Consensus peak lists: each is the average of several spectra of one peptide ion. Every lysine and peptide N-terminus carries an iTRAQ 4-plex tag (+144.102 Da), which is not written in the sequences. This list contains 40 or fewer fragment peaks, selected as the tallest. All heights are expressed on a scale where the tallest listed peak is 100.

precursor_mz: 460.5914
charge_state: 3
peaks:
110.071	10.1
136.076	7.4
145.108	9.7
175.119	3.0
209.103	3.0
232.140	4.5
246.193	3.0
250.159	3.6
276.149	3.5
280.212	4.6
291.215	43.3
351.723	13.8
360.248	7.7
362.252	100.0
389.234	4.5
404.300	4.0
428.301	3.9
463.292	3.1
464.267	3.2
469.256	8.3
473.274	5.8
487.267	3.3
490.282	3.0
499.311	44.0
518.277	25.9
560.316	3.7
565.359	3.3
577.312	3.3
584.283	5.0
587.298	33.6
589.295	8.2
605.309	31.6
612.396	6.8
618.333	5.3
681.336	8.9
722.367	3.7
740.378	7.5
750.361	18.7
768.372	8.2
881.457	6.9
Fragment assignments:
110.071 imm. H
136.076 imm. Y
145.108 cleaved tag
209.103 int. HA
250.159 y3++
276.149 b1+
291.215 y1+
362.252 y2+
389.234 b2+
487.267 y7-H2O++
490.282 a3+
499.311 y3+
518.277 b3+
577.312 a4+
587.298 b4-H2O+
605.309 b4+
612.396 y4+
740.378 a5+
750.361 b5-H2O+
768.372 b5+
881.457 b6+
Peptide: MLESYLHAK (very high)
Elemental formula: C57[13C]6H102N14[15N]2O16S
Calculated mass: 1378.7522 Da
Explained intensity: 79%
Backbone bonds with an ion: 8 of 8
Order not shown by the fragments: none

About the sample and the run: Sample: Plasmodium falciparum. Ion dissociation was performed by HCD.